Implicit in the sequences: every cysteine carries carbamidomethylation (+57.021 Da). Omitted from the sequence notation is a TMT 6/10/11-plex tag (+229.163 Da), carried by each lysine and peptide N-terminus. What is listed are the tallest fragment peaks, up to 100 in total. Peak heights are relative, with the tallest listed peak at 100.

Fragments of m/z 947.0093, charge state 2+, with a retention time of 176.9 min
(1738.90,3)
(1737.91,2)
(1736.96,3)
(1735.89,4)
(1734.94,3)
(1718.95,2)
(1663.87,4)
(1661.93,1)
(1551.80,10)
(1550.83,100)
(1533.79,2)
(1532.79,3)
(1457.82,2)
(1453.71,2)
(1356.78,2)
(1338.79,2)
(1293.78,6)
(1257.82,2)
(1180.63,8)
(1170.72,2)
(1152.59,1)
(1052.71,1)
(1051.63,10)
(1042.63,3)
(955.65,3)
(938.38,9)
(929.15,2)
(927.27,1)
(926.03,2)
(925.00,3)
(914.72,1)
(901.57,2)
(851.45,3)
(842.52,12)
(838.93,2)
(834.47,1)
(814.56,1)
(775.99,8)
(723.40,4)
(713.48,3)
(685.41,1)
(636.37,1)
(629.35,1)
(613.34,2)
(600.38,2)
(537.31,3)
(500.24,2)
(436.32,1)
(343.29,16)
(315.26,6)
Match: LPCLEISQSVTGFGR
Chance of being right: 0.99
Runners-up: none close
Elemental formula: C80[13C]4H138N21[15N]O25S
Explained intensity: 81%
Bond coverage: 13 of 14
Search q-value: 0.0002
Protein's organism: Homo sapiens
Measured neutral mass: 1892.004 Da
Order not fixed by the main ion series: G12-F13
Assigned peaks: 436.32 y4 | 537.31 y5 | 636.37 y6 | 723.40 y7 | 851.45 y8 | 1051.63 y10 | 1180.63 y11 | 1293.78 y12 | 1453.71 y13 | 1550.83 y14 | 775.99 y14^2+ | 343.29 b1 | 600.38 b3 | 713.48 b4 | 842.52 b5 | 955.65 b6 | 1042.63 b7 | 1170.72 b8 | 1257.82 b9 | 1356.78 b10 | 1457.82 b11 | 1661.93 b13 | 1718.95 b14 | 1532.79 y14-H2O | 1338.79 b10-H2O | 315.26 a1 | 1052.71 y10 iso1 | 1551.80 y14 iso1

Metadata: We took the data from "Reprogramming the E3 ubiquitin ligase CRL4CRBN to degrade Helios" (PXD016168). Organism of origin: Homo sapiens. Experimental condition: run type: fraction series; strain: Jurkat; material: cells; health: T-cell acute lymphoblastic leukemia cell line; time: 4 hours; tmt channels: vehicle (DMSO) x3, ALV1 1 µM, ALV2 1 µM; fraction: 24. The peptides result from digestion with trypsin. Fragmentation was carried out by CID, with Orbitrap Fusion Lumos as the instrument. Expect fragment mass errors of up to 0.5 m/z.